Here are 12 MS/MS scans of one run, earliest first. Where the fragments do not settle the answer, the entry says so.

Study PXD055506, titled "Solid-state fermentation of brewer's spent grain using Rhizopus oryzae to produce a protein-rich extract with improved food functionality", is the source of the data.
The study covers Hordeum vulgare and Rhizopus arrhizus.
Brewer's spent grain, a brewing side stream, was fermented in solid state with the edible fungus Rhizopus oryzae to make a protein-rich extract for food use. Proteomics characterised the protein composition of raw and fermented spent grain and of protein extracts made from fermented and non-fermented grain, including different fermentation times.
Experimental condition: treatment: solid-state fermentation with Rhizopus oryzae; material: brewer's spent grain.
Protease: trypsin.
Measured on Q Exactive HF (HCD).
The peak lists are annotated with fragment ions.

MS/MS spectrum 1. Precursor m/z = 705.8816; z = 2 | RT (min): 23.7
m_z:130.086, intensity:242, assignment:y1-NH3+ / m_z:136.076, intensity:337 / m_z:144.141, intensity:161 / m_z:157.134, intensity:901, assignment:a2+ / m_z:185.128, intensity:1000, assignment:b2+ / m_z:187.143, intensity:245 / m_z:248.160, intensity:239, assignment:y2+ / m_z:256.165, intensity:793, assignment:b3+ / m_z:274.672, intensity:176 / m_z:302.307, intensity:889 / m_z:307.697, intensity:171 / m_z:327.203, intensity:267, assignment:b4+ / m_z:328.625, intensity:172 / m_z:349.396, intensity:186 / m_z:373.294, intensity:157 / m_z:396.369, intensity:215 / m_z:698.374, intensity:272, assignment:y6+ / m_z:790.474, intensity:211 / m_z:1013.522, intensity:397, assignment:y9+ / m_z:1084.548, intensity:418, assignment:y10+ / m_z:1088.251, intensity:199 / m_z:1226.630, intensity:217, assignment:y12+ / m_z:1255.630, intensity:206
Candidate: ALAAASIDHLAETK
Estimated confidence: 0.90

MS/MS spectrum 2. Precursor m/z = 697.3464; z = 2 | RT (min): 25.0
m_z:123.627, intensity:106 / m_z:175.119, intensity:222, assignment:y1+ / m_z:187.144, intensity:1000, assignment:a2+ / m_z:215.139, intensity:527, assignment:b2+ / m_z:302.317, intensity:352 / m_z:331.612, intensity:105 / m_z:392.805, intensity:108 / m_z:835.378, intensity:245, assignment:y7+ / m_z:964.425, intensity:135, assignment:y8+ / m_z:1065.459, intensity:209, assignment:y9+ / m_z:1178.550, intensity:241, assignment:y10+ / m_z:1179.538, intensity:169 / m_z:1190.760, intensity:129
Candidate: TIITESDTEIDR with an M+1 precursor
Estimated confidence: 0.90

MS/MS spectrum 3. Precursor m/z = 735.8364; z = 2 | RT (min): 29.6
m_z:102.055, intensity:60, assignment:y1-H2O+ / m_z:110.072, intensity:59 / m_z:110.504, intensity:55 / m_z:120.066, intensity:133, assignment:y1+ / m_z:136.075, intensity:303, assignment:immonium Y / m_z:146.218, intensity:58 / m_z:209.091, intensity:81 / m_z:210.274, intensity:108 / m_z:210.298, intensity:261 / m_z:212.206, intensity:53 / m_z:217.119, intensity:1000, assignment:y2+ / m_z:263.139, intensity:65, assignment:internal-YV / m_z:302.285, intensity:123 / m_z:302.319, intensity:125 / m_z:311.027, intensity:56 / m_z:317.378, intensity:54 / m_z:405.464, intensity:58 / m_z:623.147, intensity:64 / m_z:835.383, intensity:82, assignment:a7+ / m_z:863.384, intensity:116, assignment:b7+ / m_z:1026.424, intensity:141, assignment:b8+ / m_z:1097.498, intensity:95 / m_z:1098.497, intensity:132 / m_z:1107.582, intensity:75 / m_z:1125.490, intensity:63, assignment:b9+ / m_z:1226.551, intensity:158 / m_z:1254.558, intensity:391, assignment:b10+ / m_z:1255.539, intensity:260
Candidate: RWGNEGYYVEPT
Estimated confidence: 0.70

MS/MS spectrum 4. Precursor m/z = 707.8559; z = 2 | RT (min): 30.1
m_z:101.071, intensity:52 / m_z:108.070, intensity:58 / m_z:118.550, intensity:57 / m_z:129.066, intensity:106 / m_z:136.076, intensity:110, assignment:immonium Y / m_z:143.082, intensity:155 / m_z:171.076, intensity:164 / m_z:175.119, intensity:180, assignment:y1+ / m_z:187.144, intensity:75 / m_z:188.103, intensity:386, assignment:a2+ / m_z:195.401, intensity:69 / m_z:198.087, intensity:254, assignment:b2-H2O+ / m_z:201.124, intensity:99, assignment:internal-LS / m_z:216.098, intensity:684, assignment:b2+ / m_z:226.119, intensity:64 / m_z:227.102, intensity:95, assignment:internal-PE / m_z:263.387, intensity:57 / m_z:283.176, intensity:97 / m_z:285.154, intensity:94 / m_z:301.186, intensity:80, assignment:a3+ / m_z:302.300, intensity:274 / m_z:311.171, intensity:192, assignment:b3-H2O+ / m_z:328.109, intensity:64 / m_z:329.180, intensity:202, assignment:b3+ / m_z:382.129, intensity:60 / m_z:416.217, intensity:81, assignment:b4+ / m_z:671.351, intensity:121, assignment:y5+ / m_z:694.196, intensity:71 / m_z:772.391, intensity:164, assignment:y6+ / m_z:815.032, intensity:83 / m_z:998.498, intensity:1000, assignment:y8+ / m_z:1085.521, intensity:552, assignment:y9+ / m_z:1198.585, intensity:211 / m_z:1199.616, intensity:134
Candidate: NTLSPETGYLYR with an M+1 precursor
Estimated confidence: 0.99

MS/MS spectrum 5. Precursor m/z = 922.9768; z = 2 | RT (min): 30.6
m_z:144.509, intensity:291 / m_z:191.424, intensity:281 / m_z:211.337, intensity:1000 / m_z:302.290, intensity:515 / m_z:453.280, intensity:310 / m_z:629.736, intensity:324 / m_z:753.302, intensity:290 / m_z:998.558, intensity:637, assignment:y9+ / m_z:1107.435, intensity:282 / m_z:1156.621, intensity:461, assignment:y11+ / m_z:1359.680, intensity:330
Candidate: VTADVSDGTPEAQTLAIR with an M+1 precursor
Estimated confidence: 0.60

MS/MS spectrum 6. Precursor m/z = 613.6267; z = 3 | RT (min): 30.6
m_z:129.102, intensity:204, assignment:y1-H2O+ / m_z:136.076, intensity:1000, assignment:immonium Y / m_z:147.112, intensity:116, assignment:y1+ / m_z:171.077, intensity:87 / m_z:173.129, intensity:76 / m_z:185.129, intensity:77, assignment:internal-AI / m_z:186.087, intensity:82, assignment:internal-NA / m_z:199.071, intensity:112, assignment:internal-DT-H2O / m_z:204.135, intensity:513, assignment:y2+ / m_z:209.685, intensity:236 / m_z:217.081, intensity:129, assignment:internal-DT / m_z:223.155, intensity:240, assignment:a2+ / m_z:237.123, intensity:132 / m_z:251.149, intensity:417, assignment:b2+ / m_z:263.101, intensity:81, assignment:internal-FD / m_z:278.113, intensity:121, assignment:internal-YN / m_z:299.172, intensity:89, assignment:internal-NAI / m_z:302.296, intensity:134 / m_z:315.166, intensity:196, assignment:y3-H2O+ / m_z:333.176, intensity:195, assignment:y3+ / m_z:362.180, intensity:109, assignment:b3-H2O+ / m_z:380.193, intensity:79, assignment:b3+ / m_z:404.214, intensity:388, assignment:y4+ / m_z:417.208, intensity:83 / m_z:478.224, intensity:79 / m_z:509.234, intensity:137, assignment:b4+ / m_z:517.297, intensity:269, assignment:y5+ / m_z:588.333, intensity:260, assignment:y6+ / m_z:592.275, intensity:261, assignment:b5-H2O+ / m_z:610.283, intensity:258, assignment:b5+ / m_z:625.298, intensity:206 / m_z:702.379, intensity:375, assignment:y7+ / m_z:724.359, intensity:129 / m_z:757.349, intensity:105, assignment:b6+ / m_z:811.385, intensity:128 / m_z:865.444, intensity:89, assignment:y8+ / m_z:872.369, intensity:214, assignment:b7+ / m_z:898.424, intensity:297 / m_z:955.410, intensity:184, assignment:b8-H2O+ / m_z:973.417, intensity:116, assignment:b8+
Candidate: HLEETFDTYNAIAEGK with an M+1 precursor
Estimated confidence: 0.99

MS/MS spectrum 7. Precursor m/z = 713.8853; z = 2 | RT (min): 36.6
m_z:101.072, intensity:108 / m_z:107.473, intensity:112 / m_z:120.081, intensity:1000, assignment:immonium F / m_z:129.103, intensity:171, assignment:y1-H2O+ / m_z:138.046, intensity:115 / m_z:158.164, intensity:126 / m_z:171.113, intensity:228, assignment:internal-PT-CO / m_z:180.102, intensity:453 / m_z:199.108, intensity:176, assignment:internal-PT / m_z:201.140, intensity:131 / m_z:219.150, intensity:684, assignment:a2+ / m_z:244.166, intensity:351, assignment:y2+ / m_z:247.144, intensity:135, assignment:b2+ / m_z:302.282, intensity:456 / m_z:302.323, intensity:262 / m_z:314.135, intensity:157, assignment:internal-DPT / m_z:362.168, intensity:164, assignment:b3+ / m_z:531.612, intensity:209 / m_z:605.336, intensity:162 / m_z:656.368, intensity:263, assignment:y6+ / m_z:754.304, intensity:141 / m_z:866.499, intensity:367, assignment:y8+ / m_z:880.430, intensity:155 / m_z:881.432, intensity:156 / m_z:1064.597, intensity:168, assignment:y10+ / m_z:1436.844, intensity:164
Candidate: FVDPTPLPDSIPK with an M+1 precursor
Estimated confidence: 0.85

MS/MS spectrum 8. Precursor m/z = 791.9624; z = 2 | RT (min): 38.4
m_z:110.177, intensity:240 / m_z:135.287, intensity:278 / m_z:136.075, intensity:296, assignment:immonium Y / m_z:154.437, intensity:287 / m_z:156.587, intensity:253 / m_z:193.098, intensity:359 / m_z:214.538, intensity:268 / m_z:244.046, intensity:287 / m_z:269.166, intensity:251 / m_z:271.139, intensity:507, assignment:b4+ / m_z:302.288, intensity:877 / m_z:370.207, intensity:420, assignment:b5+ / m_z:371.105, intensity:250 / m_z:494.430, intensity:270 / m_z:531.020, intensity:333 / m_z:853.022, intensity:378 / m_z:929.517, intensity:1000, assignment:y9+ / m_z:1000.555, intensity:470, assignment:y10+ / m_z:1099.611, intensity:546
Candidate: AGAAVIVAPIAPYAAAR with an M+1 precursor
Estimated confidence: 0.90

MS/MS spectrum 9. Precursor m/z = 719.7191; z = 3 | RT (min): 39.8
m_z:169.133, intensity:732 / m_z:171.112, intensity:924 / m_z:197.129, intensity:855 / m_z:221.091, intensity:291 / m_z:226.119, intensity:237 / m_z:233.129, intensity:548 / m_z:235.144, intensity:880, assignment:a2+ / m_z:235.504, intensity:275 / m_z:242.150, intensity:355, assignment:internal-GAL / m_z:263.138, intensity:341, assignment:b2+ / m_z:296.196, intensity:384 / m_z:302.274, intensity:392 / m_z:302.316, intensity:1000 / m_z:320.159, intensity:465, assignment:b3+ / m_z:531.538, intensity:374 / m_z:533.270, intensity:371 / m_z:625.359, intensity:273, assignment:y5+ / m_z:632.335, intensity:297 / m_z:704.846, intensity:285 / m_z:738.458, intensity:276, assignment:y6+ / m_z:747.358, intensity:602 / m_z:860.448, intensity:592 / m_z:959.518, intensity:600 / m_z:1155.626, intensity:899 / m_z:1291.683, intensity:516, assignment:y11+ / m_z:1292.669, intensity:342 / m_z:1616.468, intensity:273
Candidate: VYGALTPYPNENVLIDHIK with an M+1 precursor
Estimated confidence: 0.90

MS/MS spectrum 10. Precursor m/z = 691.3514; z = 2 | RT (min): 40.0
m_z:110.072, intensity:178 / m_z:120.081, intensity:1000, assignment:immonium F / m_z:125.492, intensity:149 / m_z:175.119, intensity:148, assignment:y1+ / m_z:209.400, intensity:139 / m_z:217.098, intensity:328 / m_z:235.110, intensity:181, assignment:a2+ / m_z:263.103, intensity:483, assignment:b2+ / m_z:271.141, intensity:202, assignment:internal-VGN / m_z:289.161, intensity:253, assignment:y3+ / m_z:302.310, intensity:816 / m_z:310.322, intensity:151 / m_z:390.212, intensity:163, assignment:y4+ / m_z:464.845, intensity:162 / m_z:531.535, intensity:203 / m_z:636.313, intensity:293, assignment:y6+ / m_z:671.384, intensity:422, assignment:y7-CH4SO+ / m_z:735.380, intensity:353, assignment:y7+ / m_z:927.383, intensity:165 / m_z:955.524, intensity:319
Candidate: FDVGNIVM[Oxidation]VTGGR with an M+1 precursor
Estimated confidence: 0.99

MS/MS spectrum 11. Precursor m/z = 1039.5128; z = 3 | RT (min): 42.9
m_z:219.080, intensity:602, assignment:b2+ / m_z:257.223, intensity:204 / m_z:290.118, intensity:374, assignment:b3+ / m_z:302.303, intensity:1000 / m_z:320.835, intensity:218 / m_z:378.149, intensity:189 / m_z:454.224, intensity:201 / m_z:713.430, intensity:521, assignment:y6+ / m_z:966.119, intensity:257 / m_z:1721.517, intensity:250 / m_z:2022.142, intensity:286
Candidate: M[Oxidation]AALFDNEEIGSQTAHGADSNLLPVTLQR with an M+2 precursor
Estimated confidence: 0.60

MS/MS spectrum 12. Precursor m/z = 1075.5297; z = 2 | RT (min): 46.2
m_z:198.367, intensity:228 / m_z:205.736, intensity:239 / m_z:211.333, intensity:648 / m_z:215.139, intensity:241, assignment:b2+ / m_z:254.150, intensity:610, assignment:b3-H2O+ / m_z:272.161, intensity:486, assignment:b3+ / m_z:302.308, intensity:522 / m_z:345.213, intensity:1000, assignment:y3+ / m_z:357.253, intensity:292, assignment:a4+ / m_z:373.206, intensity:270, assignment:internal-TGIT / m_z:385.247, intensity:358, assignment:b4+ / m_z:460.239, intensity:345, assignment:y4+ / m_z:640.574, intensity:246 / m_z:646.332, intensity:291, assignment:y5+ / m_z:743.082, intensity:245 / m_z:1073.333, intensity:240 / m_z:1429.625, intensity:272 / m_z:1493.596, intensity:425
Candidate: LTGITGIVNGM[Oxidation]DVSEWDPTK with an M+1 precursor
Estimated confidence: 0.90